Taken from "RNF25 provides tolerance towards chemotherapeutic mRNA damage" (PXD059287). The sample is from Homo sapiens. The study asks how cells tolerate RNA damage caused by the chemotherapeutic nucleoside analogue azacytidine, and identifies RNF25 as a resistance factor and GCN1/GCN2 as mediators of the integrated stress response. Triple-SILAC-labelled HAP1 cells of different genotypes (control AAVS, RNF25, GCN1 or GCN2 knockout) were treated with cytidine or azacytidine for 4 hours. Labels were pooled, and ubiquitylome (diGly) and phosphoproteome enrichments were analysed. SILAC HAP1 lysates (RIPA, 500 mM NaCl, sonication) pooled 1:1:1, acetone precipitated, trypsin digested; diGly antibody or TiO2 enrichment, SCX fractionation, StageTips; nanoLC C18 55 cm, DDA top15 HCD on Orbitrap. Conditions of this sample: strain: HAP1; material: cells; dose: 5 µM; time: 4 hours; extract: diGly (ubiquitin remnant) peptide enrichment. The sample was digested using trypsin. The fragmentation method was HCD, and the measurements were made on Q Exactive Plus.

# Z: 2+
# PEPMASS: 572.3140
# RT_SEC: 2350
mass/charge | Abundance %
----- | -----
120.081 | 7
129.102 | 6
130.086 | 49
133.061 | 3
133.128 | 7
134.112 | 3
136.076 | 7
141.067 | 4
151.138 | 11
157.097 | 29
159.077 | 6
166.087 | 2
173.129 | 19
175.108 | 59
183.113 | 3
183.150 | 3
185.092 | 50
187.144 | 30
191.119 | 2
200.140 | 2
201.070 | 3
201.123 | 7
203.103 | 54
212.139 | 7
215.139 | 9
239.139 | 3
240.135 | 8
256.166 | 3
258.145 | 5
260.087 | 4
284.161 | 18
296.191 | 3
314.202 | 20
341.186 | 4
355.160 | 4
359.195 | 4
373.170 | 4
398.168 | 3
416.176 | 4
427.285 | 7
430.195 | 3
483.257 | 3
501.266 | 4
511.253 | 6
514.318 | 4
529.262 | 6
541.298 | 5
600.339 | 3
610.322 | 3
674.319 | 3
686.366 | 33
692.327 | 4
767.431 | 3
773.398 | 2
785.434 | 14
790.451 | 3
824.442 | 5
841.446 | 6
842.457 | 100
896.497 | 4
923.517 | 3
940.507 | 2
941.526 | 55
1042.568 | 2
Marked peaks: {"842.457": "y8", "175.108": "a2", "941.526": "y9", "203.103": "b2", "185.092": "b2-H2O", "686.366": "y6", "157.097": "int(VG)", "314.202": "y2", "173.129": "int(TV-CO)", "284.161": "b3-H2O", "785.434": "y7", "151.138": "y1", "240.135": "int(TVG-H2O)", "136.076": "Y immonium", "427.285": "y3", "201.123": "int(TV)", "133.128": "y1-H2O", "129.102": "int(VG-CO)", "258.145": "int(TVG)", "824.442": "y8-H2O", "373.170": "int(DGSL)", "260.087": "int(DGS)", "359.195": "b4", "341.186": "b4-H2O", "514.318": "y4", "134.112": "y1-NH3", "296.191": "y2-H2O", "183.113": "int(TV-H2O)", "923.517": "y9-H2O", "256.166": "int(VGV)", "767.431": "y7-H2O", "1042.568": "y10"}
Peptide: TTVGVDGSLYK(+4.03)
Probability correct: 0.99
Mods: a SILAC label on K11; Theoretical neutral mass: 1142.6121 Da; Matched intensity: 74%; Bond coverage: 9 of 10; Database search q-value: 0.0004; From protein: Hexokinase-1 (HK1, P19367); Measured neutral mass: 1142.613 Da; Order taken from the database: D6-G7